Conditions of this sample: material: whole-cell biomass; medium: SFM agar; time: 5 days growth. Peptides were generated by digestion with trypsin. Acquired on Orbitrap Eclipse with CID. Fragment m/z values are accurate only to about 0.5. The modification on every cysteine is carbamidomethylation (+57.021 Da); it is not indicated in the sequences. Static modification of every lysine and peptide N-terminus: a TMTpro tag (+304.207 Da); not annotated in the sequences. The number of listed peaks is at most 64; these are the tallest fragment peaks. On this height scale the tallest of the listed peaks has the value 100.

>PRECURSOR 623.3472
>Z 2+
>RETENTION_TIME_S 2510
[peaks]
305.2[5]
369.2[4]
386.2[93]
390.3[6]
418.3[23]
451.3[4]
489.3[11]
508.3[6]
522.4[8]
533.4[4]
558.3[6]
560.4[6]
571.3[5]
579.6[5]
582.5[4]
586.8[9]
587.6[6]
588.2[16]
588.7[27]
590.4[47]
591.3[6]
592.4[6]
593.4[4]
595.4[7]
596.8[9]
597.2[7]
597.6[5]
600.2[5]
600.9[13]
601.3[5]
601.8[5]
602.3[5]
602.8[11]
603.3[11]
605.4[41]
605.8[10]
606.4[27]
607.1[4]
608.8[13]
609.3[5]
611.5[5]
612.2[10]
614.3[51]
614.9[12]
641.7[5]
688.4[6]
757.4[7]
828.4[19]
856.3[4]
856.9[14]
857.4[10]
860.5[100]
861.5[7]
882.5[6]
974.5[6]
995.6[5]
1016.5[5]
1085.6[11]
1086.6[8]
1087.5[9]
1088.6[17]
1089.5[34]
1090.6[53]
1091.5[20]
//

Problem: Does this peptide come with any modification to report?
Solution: None.

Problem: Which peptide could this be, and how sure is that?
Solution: LAAQGDGGPR
Conf.: confident

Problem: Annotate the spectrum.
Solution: 386.2 = y4; 558.3 = y6; 757.4 = y8; 828.4 = y9; 418.3 = b1; 489.3 = b2; 560.4 = b3; 688.4 = b4; 860.5 = b6; 974.5 = b8; 369.2 = y4-NH3; 390.3 = a1; 614.3 = prec-H2O++; 861.5 = b6 13C